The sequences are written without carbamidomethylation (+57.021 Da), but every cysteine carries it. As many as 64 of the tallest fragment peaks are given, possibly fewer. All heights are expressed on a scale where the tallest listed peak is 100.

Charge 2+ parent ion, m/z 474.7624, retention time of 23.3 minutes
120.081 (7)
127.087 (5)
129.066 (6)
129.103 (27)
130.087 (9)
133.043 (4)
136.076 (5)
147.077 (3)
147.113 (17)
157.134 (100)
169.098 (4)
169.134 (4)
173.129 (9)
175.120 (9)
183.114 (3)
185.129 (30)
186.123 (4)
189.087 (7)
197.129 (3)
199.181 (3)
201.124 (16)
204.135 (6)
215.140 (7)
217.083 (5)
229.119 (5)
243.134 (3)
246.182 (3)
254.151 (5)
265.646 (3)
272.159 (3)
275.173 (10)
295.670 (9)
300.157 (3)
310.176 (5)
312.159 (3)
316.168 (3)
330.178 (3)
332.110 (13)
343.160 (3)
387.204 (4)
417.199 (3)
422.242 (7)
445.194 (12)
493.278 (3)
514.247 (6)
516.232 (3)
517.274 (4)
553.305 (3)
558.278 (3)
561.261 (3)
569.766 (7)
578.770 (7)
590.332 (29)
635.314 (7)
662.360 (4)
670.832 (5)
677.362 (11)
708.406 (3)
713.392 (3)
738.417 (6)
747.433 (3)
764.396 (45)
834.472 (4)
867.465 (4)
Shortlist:
#1 ALSSPAFAGK (confidence 99%)
Elemental formula: C43H69N11O13 | Bonds covered: 8 of 9 | Neutral mass: 947.510 Da | Specificity: one end was not made by the enzyme | Stretches of unproven order: A1-L2
Peaks accounted for:
ion	m/z
imm. F	120.08
AG internal	129.07
y1-H2O+	129.10
y1-NH3+	130.09
y1+	147.11
a2+	157.13
PA internal	169.10
LS-CO internal	173.13
LS-H2O internal	183.11
b2+	185.13
y2-H2O+	186.12
LS internal	201.12
y2+	204.14
b3-H2O+	254.15
b3+	272.16
y3+	275.17
y6++	295.67
PAF internal	316.17
y7-H2O++	330.18
SSPA internal	343.16
PAFA internal	387.20
y4+	422.24
y5+	493.28
y6+	590.33
y7+	677.36
y8+	764.40

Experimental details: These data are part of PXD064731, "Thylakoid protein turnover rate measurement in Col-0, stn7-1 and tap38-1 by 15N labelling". This sample is of Arabidopsis thaliana origin. The sample: strain: Col-0; genotype: wild type; treatment: 15N metabolic labelling. Peptides were produced with trypsin as the protease. The peptide ions were fragmented by HCD; the mass spectrometer was Orbitrap Exploris 240.